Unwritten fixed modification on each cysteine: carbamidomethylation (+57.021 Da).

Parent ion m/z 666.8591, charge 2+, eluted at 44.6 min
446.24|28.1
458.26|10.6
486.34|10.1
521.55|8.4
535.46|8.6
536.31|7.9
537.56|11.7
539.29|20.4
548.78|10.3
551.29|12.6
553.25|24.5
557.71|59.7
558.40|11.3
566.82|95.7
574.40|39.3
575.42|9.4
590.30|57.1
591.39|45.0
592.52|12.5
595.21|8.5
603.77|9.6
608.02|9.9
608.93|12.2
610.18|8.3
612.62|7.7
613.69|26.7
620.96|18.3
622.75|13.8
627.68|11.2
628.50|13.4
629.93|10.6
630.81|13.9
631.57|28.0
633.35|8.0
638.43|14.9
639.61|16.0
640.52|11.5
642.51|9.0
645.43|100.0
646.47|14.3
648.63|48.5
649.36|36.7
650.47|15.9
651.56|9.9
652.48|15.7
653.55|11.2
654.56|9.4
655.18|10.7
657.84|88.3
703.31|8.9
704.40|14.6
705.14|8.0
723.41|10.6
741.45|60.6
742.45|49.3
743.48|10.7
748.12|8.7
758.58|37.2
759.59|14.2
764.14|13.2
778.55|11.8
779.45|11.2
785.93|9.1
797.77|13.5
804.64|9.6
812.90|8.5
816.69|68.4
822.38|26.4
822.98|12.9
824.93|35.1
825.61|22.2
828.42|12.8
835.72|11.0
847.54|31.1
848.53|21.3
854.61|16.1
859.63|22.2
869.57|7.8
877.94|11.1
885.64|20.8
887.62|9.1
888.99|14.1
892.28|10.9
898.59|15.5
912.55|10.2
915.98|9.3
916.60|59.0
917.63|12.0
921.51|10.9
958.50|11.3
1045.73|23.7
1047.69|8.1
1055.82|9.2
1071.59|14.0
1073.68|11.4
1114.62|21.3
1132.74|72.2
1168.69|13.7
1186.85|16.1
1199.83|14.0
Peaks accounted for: y3 or a5 446.24, y10++ 566.82, y4 574.40, y5 645.43, y5 iso1 646.47, precursor-H2O++ 657.84, b8-H2O 741.45, y6 758.58, y6 iso1 759.59, y7 859.63, b9-H2O 869.57, b9 887.62, y8-H2O 898.59, y8 916.60, y8 iso1 917.63, y9 1045.73, b10 1073.68, y10 1132.74, b11-H2O 1168.69
Putative IDs:
- SISEGTIAQWLK, 99%
Modifications: none
Chemical formula: C60H97N15O19
Theoretical neutral mass: 1331.7085 Da
Intensity explained: 35%
Cleavages seen: 9 of 11
Protein match: Dihydrolipoyllysine-residue succinyltransferase component of 2-oxoglutarate dehydrogenase complex (odhB, P16263)
Residues: 12-23
Peptide ends: one end was not made by the enzyme
Residues the ladder does not order: S1-I2, L11-K12

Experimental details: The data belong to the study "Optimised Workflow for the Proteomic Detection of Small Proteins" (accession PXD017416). This sample is of Bacillus subtilis subsp. subtilis str. 168 origin. Cleaved with trypsin. Fragmentation used: CID. Fragments were measured at unit resolution, so match them within 0.5 m/z.